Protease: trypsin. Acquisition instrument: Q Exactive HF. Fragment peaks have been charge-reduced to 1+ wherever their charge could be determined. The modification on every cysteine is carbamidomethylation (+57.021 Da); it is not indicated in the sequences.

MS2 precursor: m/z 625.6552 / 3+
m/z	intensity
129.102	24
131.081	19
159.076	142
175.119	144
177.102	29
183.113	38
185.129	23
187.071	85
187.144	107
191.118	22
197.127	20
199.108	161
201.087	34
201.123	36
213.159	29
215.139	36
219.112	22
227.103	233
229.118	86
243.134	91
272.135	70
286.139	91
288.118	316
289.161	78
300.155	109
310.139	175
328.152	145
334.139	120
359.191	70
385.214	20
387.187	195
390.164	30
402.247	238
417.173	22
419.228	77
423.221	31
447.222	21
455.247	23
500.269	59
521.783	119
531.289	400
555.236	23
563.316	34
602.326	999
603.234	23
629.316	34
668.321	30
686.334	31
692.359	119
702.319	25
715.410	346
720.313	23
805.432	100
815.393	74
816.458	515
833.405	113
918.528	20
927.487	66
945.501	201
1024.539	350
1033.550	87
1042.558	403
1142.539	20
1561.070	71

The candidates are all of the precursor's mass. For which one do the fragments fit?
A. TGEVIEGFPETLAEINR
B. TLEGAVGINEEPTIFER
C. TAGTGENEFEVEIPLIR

Final answer: A, TGEVIEGFPETLAEINR.

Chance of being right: 99%
Matched peaks: a2 at 131.081 | b2 at 159.076 | y1 at 175.119 | int LA at 185.129 | int GE at 187.071 | int TL-CO at 187.144 | int TL-H2O at 197.127 | int PE-CO at 199.108 | int AE at 201.087 | int EV-CO at 201.123 | int VI at 213.159 | int TL at 215.139 | int PE at 227.103 | int EV at 229.118 | int IE at 243.134 | y2-NH3 at 272.135 | int GEV at 286.139 | b3 at 288.118 | y2 at 289.161 | int IEG at 300.155 | int PET-H2O at 310.139 | int PET at 328.152 | int EGF at 334.139 | a4 at 359.191 | y3-NH3 at 385.214 | b4 at 387.187 | y3 at 402.247 | int IEGF at 447.222 | b5 at 500.269 | y9 2+ at 521.783 | y4 at 531.289 | y5 at 602.326 | b6 at 629.316 | b7-H2O at 668.321 | b7 at 686.334 | y6 at 715.410 | b8-H2O at 815.393 | y7 at 816.458 | b8 at 833.405 | y8-H2O at 927.487 | y8 at 945.501 | y9-H2O at 1024.539 | y9 at 1042.558 | b11-H2O at 1142.539